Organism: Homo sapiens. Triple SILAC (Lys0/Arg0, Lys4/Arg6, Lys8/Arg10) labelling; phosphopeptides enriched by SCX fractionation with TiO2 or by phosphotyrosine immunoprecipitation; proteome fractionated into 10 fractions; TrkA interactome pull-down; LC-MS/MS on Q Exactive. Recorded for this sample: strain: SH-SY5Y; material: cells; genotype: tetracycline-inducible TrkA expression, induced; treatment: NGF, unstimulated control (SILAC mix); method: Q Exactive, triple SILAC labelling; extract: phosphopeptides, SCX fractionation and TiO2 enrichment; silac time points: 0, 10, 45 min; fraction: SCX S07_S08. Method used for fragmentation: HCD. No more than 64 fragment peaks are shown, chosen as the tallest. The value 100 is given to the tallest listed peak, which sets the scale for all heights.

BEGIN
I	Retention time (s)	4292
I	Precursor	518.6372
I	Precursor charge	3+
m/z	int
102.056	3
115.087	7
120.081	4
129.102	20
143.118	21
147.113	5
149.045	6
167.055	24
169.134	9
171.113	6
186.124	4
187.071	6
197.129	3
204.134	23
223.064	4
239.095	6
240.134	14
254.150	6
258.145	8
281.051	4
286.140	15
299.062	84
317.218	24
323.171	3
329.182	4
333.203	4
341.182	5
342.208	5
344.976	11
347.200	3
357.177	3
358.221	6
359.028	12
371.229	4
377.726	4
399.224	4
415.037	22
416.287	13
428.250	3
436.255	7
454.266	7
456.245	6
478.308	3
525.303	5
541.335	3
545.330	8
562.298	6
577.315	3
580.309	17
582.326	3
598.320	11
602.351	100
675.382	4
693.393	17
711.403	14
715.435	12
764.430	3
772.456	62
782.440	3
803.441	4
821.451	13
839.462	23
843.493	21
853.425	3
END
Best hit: EKPVGSLAGIGEVLGK - near certain, 99%
Chemical formula: C69H120N18O22; Calculated monoisotopic mass: 1552.8825 Da; Error: +4.7 ppm; Matched intensity: 69%; Protein: Barrier-to-autointegration factor (BANF1, O75531); Location: 17-32; Protein's organism: Homo sapiens; Observed mass: 1552.890 Da; Order taken from the database: E1-K2, P3-V4, G5-S6
Peaks accounted for: a1 = 102.056, y1-H2O = 129.102, internal GI-CO = 143.118, y1 = 147.113, internal PV-CO = 169.134, internal GI = 171.113, y2-H2O = 186.124, internal GE = 187.071, internal PV = 197.129, y2 = 204.134, b2-H2O = 240.134, internal PVG = 254.150, b2 = 258.145, internal GEV = 286.140, y3 = 317.218, internal GSLA = 329.182, internal PVGS = 341.182, b7-H2O 2+ = 347.200, internal GIGE = 357.177, y7 2+ = 358.221, y8-H2O 2+ = 377.726, internal IGEV = 399.224, y4 = 416.287, b4-H2O = 436.255, b4 = 454.266, internal PVGSLA = 525.303, y5 = 545.330, b6-H2O = 580.309, b6 = 598.320, y6 = 602.351, b7-H2O = 693.393, b7 = 711.403, y7 = 715.435, b8-H2O = 764.430, y8 = 772.456, b8 = 782.440, b9-H2O = 821.451, b9 = 839.462, y9 = 843.493